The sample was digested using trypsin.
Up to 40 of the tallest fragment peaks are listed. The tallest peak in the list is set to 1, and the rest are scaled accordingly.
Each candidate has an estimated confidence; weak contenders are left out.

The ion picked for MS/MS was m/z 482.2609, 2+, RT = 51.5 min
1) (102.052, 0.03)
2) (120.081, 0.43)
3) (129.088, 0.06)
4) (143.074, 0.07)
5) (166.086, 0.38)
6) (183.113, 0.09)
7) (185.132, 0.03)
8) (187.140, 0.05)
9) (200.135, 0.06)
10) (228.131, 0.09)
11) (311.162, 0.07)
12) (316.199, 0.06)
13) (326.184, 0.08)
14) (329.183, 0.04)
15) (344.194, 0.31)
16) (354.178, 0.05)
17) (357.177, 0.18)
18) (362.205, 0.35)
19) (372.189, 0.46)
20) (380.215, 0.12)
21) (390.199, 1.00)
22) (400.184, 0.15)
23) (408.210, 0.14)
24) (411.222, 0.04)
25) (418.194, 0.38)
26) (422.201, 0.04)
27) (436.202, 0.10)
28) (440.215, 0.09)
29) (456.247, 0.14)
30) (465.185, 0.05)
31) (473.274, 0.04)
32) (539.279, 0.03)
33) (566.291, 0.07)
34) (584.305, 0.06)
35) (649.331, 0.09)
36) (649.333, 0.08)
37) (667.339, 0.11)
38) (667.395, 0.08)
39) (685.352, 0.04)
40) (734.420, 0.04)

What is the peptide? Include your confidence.
QVEVQTIF
How sure: 98%

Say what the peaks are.
imm F 120.081
y1 166.086
y3-H2O 362.205
b3 357.177
b4 456.247
y3 380.215
b6-H2O 667.339
b2 228.131
b5-H2O 566.291
b5 584.305
b6 685.352
a3 329.183

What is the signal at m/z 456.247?
Ion: b4. m/z: 456.247. Corresponds to the first 4 residues (QVEV), charge 1+.

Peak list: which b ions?
b2, b3, b4, b5 and b6.